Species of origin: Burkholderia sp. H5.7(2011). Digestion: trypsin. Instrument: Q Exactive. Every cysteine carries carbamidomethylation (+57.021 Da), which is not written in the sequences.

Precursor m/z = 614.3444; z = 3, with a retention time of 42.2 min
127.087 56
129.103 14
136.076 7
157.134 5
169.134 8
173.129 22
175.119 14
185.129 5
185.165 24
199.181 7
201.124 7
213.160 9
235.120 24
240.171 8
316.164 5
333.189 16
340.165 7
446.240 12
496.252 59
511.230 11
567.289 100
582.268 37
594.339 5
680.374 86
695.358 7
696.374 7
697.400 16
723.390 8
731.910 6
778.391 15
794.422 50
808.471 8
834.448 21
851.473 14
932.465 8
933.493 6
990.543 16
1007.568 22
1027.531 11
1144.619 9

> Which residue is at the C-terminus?
Arginine, R.

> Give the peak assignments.
- 136.076: immonium Y
- 157.134: internal-LA-CO
- 175.119: y1
- 185.129: internal-LA
- 185.165: a2
- 213.160: b2
- 235.120: internal-PH
- 316.164: y3-NH3
- 333.189: y3
- 446.240: b8^2
- 496.252: y4
- 511.230: internal-PHFE
- 567.289: y5
- 582.268: internal-PHFEA
- 594.339: b5
- 680.374: y6
- 723.390: b6
- 794.422: b7
- 834.448: y7-NH3
- 851.473: y7
- 990.543: b9
- 1144.619: b10-NH3

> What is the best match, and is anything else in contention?
LVPHFEAPVK(carb)LAYSAR - very likely, 90%